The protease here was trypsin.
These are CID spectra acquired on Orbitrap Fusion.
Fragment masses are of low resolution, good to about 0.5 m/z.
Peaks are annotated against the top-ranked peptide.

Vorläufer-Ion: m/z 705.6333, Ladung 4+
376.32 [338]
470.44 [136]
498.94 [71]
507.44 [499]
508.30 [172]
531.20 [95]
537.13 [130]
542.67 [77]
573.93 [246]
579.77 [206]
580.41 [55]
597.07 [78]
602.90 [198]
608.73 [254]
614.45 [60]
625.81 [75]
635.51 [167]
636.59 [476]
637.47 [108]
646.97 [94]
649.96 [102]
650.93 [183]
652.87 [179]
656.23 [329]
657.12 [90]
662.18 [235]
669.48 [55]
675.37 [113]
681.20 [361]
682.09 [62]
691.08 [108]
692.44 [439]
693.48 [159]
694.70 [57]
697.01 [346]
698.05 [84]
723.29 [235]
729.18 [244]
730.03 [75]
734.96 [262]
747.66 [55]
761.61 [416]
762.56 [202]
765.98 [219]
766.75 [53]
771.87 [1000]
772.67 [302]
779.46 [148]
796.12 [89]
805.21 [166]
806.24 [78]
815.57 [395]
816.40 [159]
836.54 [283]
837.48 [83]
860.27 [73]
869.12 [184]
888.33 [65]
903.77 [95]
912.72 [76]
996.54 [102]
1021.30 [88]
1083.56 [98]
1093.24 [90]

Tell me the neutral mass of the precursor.
M = (m/z − 1.00728) × 4 = 2818.504 Da.

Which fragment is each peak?
y1 376.32 | y2 507.44 | y3 635.51 | y4 692.44 | y5 779.46 | y6 836.54 | y7²⁺ 498.94 | y8 1083.56 | y10²⁺ 649.96 | b7²⁺ 636.59 | b9²⁺ 761.61 | b10²⁺ 805.21 | b11²⁺ 869.12 | b12²⁺ 912.72 | b14²⁺ 1021.30 | b14³⁺ 681.20 | b16²⁺ 1093.24 | b17³⁺ 771.87 | b18³⁺ 815.57 | b10-H2O²⁺ 796.12 | b11-H2O²⁺ 860.27 | b12-H2O²⁺ 903.77 | y7 or y16²⁺ 996.54 | y2+i 508.30 | y4+i 693.48 | y6+i 837.48

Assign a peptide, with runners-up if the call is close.
[+229.1629]-LK[+229.1629]QQISDHISQSC[+57.0215]GSGQMK[+229.1629]
Confidence: secure
Lower-ranked matches: none